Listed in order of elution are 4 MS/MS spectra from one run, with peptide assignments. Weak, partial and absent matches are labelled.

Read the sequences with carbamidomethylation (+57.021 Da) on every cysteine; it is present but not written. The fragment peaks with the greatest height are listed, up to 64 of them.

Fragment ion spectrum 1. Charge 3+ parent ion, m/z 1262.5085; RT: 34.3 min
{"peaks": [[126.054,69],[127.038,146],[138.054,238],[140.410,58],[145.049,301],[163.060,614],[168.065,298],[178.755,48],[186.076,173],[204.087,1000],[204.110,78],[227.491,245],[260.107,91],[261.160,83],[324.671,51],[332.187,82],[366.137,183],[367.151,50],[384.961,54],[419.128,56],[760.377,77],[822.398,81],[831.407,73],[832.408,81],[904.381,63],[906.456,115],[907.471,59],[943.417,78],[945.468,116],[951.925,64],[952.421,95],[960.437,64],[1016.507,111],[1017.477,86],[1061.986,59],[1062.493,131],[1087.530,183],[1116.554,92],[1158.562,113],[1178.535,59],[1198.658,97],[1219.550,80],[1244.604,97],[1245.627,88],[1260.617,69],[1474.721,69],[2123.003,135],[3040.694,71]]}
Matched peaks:
261.160,y2 +NK
332.187,y3 +A
760.377,y6 +QNW
831.407,y7 +A
945.468,y8 +N
1016.507,y9 +A
1087.530,y10 +A
1158.562,y11 +A
1474.721,y14 +NTT
260.107,b2 +MQ
904.381,b8
822.398,y15-17(2+)
138.054,HexNAc fragment
168.065,HexNAc-2H2O
186.076,HexNAc-H2O
204.087,HexNAc
366.137,HexHexNAc
960.437,Y0(2+)
1061.986,Y1(2+)
2123.003,Y1
832.408,y7 13C
1062.493,Y1(2+) 13C
Possible identities:
  MQWN(+1864.63)TTAAANAQNWANK picked at isotope +1 (confidence 0.90)
Chemical formula: C152H238N28O81S; Backbone bonds with an ion: 10 of 16; Order taken from the database: M1-Q2, N4-T6, Q12-W14, N16-K17

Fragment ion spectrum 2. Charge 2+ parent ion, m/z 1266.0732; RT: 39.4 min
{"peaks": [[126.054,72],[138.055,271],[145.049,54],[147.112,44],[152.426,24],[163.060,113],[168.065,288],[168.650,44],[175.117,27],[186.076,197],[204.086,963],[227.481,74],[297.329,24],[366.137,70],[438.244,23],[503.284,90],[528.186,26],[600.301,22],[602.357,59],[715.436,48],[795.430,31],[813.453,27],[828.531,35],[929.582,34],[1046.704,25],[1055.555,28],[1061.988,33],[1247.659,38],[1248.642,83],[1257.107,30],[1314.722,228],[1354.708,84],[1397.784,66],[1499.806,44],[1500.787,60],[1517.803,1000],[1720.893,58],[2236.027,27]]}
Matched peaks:
147.112,y1 +K
503.284,y4 +NEL
602.357,y5 +V
715.436,y6 +L
828.531,y7 +L
929.582,y8 +T
600.301,b6
1055.555,b10
795.430,b8-17
138.055,HexNAc fragment
168.065,HexNAc-2H2O
186.076,HexNAc-H2O
204.086,HexNAc
366.137,HexHexNAc
528.186,Hex2HexNAc
1314.722,Y0
1517.803,Y1
1720.893,Y2
Possible identities:
  GVN(+1216.42)DTLLVNELK (confidence 0.90)
Chemical formula: C103H175N17O55; Backbone bonds with an ion: 7 of 11; Order taken from the database: G1-D4, N9-E10

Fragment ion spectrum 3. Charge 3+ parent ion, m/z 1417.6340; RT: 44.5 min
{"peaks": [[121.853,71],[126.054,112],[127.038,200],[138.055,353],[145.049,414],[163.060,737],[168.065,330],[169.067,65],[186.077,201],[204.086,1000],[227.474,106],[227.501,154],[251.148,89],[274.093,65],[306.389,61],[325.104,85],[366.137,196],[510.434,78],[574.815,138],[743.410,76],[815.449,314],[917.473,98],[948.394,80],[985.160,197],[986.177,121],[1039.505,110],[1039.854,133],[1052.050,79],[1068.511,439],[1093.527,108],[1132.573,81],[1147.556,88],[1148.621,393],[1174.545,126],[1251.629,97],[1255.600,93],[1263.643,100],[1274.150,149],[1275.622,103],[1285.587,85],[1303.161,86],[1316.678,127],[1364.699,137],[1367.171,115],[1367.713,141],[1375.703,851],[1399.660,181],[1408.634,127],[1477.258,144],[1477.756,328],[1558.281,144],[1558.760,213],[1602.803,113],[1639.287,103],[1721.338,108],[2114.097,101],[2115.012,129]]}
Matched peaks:
815.449,y8
1148.621,y11 +PVH
574.815,y11(2+)
1263.643,y12 +D
1364.699,y13 +T
1477.756,y14 +L
251.148,b2 +HL
1399.660,b13
138.055,HexNAc fragment
168.065,HexNAc-2H2O
186.077,HexNAc-H2O
204.086,HexNAc
366.137,HexHexNAc
917.473,Y1(3+)
985.160,Y2(3+)
1274.150,Y0(2+)
1375.703,Y1(2+)
1477.258,Y2(2+)
1558.281,Y3(2+)
1639.287,Y4(2+)
169.067,HexNAc-2H2O 13C
Possible identities:
  HLN(+1702.58)ASSFDVVLTDPVHPCGAVLAK picked at isotope +1 (confidence 0.90)
Chemical formula: C177H285N33O84S; Backbone bonds with an ion: 6 of 23; Order taken from the database: H1-L2, N3-V10, P14-H16, P17-K24

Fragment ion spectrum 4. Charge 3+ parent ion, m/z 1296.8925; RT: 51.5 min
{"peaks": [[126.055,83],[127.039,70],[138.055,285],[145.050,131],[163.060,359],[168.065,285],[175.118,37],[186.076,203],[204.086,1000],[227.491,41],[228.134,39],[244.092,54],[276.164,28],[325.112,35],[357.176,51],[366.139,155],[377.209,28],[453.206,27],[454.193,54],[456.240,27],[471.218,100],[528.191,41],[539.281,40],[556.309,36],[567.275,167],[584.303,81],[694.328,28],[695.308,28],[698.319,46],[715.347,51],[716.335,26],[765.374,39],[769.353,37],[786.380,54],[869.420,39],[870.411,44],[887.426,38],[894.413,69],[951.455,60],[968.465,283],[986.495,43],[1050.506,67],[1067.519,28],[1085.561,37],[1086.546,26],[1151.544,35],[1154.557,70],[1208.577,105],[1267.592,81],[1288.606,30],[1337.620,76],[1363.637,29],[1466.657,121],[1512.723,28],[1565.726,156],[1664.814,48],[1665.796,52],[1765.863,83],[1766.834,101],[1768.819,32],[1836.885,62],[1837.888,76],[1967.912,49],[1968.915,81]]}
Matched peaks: nothing assigned
Possible identities: none found

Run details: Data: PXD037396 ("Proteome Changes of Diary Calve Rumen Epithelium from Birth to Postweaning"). Sampled organism(s): Bos taurus. Sample details: strain: Holstein; material: rumen epithelium. Proteolysis was carried out with trypsin. The instrument in this experiment was Q Exactive HF; ions were fragmented by HCD.